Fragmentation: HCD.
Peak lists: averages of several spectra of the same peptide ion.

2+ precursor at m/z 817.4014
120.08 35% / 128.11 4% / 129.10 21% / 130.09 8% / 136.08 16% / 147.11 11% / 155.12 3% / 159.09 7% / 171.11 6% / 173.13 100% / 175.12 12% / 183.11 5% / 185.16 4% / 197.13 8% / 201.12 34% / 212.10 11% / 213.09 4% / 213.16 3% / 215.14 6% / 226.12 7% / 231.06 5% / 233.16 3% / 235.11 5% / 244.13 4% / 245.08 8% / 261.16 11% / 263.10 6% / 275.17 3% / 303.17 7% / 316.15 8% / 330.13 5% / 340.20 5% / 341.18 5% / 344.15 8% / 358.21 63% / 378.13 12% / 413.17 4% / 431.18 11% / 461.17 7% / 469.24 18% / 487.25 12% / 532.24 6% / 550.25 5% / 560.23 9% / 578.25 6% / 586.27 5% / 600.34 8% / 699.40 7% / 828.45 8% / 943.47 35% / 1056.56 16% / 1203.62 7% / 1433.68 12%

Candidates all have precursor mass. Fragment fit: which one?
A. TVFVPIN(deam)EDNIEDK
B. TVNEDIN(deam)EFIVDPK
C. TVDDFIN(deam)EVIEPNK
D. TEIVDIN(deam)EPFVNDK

The answer is TVDDFIN(deam)EVIEPNK, option C. How many b and y ions match? 3 for A, 3 for B, 15 for C and 1 for D.

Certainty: 0.99
Ions assigned:
120.08	immonium F
129.10	y1-18
130.09	y1-17
147.11	y1
173.13	a2
183.11	b2-18
185.16	internal-VI-28
201.12	b2
212.10	internal-PN
213.16	internal-VI
231.06	internal-DD
235.11	internal-DF-28
244.13	y2-17
245.08	internal-N(deam)E
261.16	y2
263.10	internal-DF
316.15	b3
330.13	internal-VDD
340.20	y3-18
341.18	y3-17
344.15	internal-N(deam)EV
358.21	y3
378.13	internal-DDF
413.17	b4-18
431.18	b4
469.24	y4-18
487.25	y4
550.25	a5
560.23	b5-18
578.25	b5
600.34	y5
699.40	y6
828.45	y7
943.47	y8
1056.56	y9
1203.62	y10
1433.68	y12